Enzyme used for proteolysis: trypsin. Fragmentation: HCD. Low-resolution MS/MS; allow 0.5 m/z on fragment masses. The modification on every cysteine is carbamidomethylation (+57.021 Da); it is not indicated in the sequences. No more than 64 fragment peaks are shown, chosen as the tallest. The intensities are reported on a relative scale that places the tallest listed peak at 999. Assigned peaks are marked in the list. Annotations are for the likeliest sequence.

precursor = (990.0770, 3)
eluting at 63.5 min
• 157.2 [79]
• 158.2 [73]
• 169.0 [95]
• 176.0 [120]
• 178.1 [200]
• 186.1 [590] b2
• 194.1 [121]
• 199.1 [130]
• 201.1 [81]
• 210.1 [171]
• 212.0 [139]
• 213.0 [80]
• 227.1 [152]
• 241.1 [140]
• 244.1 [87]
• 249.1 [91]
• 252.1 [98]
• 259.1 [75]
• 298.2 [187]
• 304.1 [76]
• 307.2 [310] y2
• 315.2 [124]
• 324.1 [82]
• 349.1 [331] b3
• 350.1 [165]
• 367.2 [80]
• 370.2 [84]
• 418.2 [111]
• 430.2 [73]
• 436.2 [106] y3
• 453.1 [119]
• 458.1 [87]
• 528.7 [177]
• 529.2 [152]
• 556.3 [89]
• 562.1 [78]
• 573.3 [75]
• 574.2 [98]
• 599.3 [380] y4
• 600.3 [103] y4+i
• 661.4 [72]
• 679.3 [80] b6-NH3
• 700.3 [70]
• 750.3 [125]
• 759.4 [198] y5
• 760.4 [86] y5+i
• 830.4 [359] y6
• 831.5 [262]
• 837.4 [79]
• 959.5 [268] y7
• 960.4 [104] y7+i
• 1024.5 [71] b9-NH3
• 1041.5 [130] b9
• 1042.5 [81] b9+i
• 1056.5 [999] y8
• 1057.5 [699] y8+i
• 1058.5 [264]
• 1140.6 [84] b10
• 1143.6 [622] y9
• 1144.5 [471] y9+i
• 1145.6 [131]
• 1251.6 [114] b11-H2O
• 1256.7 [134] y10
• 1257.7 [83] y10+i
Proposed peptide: GQYLSM(ox)DTEVEEENALSPEACYECK, probability 99%
Chemical formula: C122H186N30O50S3
Precursor mass error: -0.2 ppm
Explained intensity: 57%
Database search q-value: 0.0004
Observed mass: 2967.209 Da
Order taken from the database: G1-Q2, L4-E9, E11-A15, C24-K25